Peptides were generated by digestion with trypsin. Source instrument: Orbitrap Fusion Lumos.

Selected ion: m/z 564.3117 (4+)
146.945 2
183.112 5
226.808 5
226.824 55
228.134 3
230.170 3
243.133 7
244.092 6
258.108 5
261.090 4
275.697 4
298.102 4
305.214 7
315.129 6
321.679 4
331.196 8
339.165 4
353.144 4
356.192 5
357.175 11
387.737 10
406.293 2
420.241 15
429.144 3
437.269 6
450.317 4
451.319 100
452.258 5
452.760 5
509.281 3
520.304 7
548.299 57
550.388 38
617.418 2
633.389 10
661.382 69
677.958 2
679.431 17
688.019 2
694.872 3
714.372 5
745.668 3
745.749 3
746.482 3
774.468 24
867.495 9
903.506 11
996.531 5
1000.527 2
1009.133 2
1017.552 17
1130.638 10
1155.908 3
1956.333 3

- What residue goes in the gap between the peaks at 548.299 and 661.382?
  It works out to 113.083, which fits leucine or isoleucine (L/I) (residue mass 113.084).

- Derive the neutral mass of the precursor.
  2253.218 Da, which is the difference m/z − 1.00728 multiplied by 4.

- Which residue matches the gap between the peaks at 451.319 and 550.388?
  Observed 99.069, residue mass 99.068, matched to valine (V).

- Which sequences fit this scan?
  [TMTpro]-DQLLENLQEGMEVK[TMTpro]
Conf.: 0.99

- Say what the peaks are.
  228.134 = internal NL, 243.133 = internal LE, 244.092 = internal EN, 258.108 = internal QE, 261.090 = internal ME, 275.697 = y2^2, 305.214 = whole tag, 315.129 = internal QEG, 339.165 = internal LEN-H2O, 356.192 = internal NLQ, 357.175 = internal LEN, 420.241 = b1, 451.319 = y1, 520.304 = a2, 548.299 = b2, 550.388 = y2, 633.389 = a3, 661.382 = b3, 679.431 = y3, 774.468 = b4, 867.495 = y5, 903.506 = b5, 996.531 = y6, 1000.527 = b6-NH3, 1017.552 = b6, 1130.638 = b7

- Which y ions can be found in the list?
  y1, y2, y3, y5 and y6.

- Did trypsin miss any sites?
  No.

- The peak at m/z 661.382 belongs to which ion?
  What appears at m/z 661.382 is b3, namely the first 3 residues (DQL), charge 1+.

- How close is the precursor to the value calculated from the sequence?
  +0.2 ppm, based on a calculated m/z of 564.3116.